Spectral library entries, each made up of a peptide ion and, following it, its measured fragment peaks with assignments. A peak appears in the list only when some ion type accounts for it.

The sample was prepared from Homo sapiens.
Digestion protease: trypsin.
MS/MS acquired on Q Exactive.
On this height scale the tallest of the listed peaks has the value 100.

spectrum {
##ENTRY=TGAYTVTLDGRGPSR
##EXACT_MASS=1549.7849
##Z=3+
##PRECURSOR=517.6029
|ProductMz|Relative intensity|assignment|
|:-:|:-:|:-:|
|159.076|36|b2|
|175.119|54|y1|
|629.345|82|y6|
|696.860|25|y13²⁺|
|1057.570|45|y10|
|1158.620|100|y11|
|1321.679|86|y12|
|1449.742|36|y14|
}
Confidence: high

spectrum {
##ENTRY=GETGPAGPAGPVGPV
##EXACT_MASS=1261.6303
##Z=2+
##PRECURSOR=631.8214
|ProductMz|Relative intensity|assignment|
|:-:|:-:|:-:|
|155.081|49|GP internal|
|159.076|6|a2|
|215.138|100|y2|
|226.118|15|GPA internal|
|254.149|13|y3-H2O|
|272.160|62|y3|
|422.238|15|PAGPV internal|
|468.282|18|y5|
|479.260|33|PAGPVG internal|
|495.219|15|b6-H2O|
|525.303|30|y6|
|552.244|13|b7-H2O|
|693.390|22|y8|
|720.330|7|b9-H2O|
|750.419|38|y9|
|777.353|9|b10-H2O|
|795.359|7|b10|
|973.473|18|b12-H2O|
|975.512|12|y12|
|991.482|25|b12|
|1030.503|10|b13-H2O|
}
Confidence: high